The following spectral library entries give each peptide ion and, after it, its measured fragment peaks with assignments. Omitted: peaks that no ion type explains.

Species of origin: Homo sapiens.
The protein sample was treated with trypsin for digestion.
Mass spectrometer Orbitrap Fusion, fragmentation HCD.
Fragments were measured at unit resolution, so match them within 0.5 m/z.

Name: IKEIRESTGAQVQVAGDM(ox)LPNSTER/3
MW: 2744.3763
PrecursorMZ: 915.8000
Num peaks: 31
175.13 11 y1
242.11 7 b2
286.16 7 y2-18
405.30 9 y3
543.35 15 b10^2
607.58 71 b11^2
657.02 75 b12^2
703.31 91 y6
704.33 44 y6 iso1
712.19 30 b13-18^2
721.10 100 b13^2
770.61 55 b14^2
806.11 34 b15^2
816.53 17 y7
895.13 22 y17^2
1014.53 15 b9
1022.23 15 b19^2
1085.69 21 b10
1135.55 80 y10
1136.51 30 y10 iso1
1206.55 90 y11
1207.61 29 y11 iso1
1213.65 22 b11
1305.66 26 y12
1306.64 13 y12 iso1
1312.77 29 b12
1313.73 14 b12 iso1
1433.67 18 y13
1434.71 6 y13 iso1
1440.89 10 b13
1441.83 6 b13 iso1
Match confidence: 99%

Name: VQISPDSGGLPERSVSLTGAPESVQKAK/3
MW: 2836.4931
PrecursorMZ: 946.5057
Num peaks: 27
129.10 3 y1-18
201.14 5 y2-17
211.11 11 b2-17
228.14 60 b2
329.24 3 y3-17
341.16 12 b3
346.31 3 y3
410.15 3 b4-18
428.28 11 b4
429.18 3 b4 iso1
443.80 4 y8^2
474.27 3 y4
660.38 6 y6
886.49 16 y8
887.48 7 y8 iso1
942.71 22 y18^2
1014.52 6 y10
1027.66 7 y20^2
1056.07 7 y21^2
1099.93 32 y22^2
1115.75 7 y11
1157.32 8 y23^2
1205.95 100 y24^2
1249.39 62 y25^2
1305.98 63 y26^2
1315.77 6 y13
1316.81 3 y13 iso1
Match confidence: 99%